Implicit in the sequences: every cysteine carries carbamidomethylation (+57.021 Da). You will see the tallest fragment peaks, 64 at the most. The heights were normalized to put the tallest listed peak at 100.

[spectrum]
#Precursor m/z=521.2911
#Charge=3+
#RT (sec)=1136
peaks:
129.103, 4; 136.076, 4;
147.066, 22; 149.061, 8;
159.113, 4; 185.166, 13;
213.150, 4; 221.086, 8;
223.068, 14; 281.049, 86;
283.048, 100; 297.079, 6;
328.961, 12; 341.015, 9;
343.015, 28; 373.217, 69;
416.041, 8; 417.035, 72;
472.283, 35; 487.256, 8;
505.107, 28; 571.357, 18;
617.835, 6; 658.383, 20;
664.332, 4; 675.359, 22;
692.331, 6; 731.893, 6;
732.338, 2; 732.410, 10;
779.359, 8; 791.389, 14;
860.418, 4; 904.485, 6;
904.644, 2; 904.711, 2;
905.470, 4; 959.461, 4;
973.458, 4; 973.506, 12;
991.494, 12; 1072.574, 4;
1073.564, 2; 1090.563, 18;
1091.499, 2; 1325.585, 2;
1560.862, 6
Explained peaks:
373.217 y3
472.283 y4
571.357 y5
658.383 y6
617.835 y11^2
675.359 y12^2
731.893 y13^2
791.389 b7
904.485 b8
991.494 b9
1090.563 b10
973.506 b9-H2O
487.256 b9-H2O^2
1072.574 b10-H2O
1073.564 b10-NH3
185.166 a2
136.076 immonium Y
Assignment: VLDKYGDLSVVPTR
Confidence: 99%
Next best: none
Modified residues: none
Theoretical neutral mass: 1560.8512 Da
Precursor mass error: +0.2 ppm
Bond coverage: 8 of 13
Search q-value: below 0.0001
Observed mass: 1560.851 Da
Order taken from the database: K4-D7, P12-R14

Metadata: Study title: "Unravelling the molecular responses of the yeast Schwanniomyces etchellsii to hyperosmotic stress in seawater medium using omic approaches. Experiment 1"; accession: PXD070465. Recorded for this sample: organism: Schwanniomyces etchellsii; strain: CECT 11406; material: yeast cells. Digest: trypsin. Acquired on TripleTOF 6600+.